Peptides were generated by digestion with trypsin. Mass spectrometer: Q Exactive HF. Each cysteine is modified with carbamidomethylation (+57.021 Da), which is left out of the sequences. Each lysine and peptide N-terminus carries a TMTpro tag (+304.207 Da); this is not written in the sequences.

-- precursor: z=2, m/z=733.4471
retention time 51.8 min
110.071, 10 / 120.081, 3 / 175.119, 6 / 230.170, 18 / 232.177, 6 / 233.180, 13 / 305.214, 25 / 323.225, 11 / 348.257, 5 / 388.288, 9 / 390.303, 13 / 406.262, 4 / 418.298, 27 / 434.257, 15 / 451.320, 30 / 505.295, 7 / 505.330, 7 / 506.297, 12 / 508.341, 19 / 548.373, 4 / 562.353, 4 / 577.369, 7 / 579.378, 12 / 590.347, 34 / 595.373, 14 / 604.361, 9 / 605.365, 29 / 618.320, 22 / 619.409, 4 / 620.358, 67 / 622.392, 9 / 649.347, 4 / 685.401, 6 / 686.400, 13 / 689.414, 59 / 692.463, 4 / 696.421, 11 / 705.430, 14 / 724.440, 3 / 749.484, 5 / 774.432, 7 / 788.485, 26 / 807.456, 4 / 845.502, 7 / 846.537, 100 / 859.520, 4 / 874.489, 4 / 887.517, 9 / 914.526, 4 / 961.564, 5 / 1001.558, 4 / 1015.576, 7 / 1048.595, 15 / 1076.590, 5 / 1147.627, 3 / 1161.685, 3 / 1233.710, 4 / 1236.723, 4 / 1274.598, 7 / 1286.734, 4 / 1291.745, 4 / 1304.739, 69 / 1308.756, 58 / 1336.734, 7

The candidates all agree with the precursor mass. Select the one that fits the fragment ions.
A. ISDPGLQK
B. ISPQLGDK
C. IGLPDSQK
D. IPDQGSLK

A fits best.

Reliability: 0.99
Peak labels: 305.214 tag ion | 390.303 a1 | 418.298 b1 | 451.320 y1 | 505.330 b2 | 562.353 y2-NH3 | 579.378 y2 | 620.358 b3 | 692.463 y3 | 724.440 p-H2O²⁺ | 749.484 y4 | 774.432 b5 | 846.537 y5 | 859.520 a6 | 887.517 b6 | 961.564 y6 | 1015.576 b7 | 1048.595 y7